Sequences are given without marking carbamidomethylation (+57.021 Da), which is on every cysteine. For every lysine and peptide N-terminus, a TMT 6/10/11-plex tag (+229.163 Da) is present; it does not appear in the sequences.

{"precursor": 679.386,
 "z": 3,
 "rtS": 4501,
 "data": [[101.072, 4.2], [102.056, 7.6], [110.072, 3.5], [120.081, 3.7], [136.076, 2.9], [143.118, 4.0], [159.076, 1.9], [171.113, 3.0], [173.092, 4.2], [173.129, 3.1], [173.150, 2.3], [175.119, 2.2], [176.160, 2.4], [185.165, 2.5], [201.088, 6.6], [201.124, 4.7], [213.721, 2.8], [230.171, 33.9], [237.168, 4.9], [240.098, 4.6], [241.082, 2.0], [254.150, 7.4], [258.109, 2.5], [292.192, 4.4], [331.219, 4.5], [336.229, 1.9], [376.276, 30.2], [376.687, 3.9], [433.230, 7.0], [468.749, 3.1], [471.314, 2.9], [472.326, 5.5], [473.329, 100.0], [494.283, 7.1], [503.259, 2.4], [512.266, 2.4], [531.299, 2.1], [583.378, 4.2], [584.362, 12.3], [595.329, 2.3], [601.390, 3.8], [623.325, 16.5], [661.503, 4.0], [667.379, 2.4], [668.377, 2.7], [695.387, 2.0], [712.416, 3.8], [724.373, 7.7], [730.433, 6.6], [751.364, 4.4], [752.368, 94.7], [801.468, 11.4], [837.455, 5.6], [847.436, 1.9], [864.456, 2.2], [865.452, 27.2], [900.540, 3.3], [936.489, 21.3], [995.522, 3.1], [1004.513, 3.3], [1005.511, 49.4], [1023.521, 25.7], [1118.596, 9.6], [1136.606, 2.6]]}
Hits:
* TYEEIASLVAEQPK - 0.99
Mods: only the fixed ones; Share of listed intensity explained: 86%; Backbone bonds with an ion: 13 of 13; Source protein: Sorting nexin-9 (Snx9, Q91VH2); Measured neutral mass: 2035.136 Da; Order taken from the database: none
Annotation: 101.07 = imm(Q), 102.06 = imm(E), 136.08 = imm(Y), 143.12 = int VA-CO, 159.08 = int AS, 171.11 = int VA, 173.09 = int AE-CO, 173.13 = int SL-CO, 201.09 = int AE, 201.12 = int SL, 230.17 = cleaved tag, 237.17 = y2²⁺, 240.10 = int EQ-H2O, 258.11 = int EQ, 331.22 = b1, 376.28 = y1, 473.33 = y2, 494.28 = b2, 583.38 = y3-H2O, 584.36 = y3-NH3, 595.33 = a3, 601.39 = y3, 623.33 = b3, 712.42 = y4-H2O, 724.37 = a4, 730.43 = y4, 752.37 = b4, 801.47 = y5, 837.46 = a5, 847.44 = b5-H2O, 865.45 = b5, 900.54 = y6, 936.49 = b6, 995.52 = a7, 1005.51 = b7-H2O, 1023.52 = b7, 1118.60 = b8-H2O, 1136.61 = b8

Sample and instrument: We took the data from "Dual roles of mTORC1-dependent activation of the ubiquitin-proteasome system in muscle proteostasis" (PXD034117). The analysed material came from Mus musculus. Experimental condition: material: skeletal muscle. Enzyme: trypsin. Instrument: Q Exactive HF.